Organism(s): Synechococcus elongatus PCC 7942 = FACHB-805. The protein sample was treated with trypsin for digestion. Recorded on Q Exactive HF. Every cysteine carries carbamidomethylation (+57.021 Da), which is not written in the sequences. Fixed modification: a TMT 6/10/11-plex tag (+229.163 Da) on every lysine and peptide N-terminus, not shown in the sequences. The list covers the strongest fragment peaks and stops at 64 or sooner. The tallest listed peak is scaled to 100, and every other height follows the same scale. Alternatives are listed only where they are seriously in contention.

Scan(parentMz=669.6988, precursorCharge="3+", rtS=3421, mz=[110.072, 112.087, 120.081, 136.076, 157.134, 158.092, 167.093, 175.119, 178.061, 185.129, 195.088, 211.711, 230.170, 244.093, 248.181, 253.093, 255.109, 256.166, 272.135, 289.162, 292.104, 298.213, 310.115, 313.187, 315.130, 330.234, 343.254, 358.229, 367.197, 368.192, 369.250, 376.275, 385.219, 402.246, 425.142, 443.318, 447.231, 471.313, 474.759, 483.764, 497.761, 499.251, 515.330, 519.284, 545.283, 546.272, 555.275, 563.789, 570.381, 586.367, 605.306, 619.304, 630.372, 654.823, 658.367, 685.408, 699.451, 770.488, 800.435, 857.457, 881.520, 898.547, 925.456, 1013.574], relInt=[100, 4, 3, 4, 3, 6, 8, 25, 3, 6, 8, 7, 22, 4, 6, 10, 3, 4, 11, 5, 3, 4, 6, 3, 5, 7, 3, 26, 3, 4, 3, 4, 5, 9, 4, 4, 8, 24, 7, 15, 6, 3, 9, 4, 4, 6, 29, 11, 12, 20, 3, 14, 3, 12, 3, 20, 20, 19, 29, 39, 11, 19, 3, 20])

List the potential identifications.
- QLVDDGHDQALAILNR | 99%

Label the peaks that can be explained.
y1	175.119
y2	289.162
y3	402.246
y4	515.330
y5	586.367
y6	699.451
y7	770.488
y8	898.547
y9	1013.574
b1	358.229
b2	471.313
b3	570.381
b4	685.408
b5	800.435
b6	857.457
b7^2+	497.761
b8^2+	555.275
b9^2+	619.304
b10^2+	654.823
y1-NH3	158.092
y2-NH3	272.135
y3-NH3	385.219
y8-NH3	881.520
b8-H2O^2+	546.272
a1	330.234
a2	443.318
int. AL-CO	157.134
int. GH-CO	167.093
int. AL	185.129
int. GH	195.088
int. DQ	244.093
int. HD	253.093
int. ALA	256.166
int. LAI	298.213
int. DGH	310.115
int. QAL	313.187
int. DQA	315.130
int. ALAI	369.250
int. DDGH	425.142
immonium H	110.072
immonium R-NH3	112.087
tag ion	230.170

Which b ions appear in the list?
b1, b2, b3, b4, b5, b6, b7, b8, b9 and b10.

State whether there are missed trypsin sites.
Zero missed sites.

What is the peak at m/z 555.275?
Peak at m/z 555.275, assigned b8^2+: the first 8 residues (QLVDDGHD), charge 2+.